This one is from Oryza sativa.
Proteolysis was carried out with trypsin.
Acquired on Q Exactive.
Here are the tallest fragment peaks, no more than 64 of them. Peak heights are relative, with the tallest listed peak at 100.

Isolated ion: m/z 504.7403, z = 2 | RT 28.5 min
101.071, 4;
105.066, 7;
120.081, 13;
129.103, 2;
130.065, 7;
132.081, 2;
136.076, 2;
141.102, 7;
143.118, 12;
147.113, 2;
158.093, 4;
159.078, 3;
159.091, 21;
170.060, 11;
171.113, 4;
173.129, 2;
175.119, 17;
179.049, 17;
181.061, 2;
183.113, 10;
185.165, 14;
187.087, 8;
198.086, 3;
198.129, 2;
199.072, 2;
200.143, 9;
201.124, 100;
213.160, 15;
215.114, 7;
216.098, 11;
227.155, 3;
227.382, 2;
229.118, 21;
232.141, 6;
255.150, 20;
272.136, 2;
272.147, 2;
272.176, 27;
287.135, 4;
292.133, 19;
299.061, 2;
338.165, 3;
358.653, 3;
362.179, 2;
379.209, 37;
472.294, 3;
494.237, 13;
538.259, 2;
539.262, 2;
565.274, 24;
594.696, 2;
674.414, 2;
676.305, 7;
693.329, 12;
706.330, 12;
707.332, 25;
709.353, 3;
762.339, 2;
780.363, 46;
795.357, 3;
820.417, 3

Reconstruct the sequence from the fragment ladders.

Precursor (2+) at m/z 504.7403: neutral mass 1007.466 Da.

y ladder, starting at 19.018 for water plus a proton, read from the C-terminus:
y1 175.119: +156.101 = R
y2 232.141: +57.022 = G
y3 379.209: +147.068 = F
y4 494.237: +115.028 = D
y5 565.274: +71.037 = A
y6 693.329: +128.055 = Q
y7 780.363: +87.034 = S
From the final y ion to the full peptide (MH+): 228.11 = a gap, perhaps D + L/I, or E + V, or M + P

Partial sequence: [228.11]SQADFGR.

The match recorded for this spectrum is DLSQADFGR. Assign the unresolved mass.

228.11: DL, 228.111 by calculation
Whole peptide: calculated 1007.467 Da, measured 1007.466.

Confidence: confident
Ions assigned:
ion	m/z
a2	201.124
y7	780.363
y3	379.209
y5	565.274
b2	229.118
y1	175.119
y4	494.237
imm(F)	120.081
y6	693.329
internal SQ	216.098
y6-17	676.305
y2-17	215.114
y2	232.141
y1-17	158.093
imm(Q)	101.071
internal SQA	287.135
y6-18^2	338.165
internal SQ-18	198.086
y3-17	362.179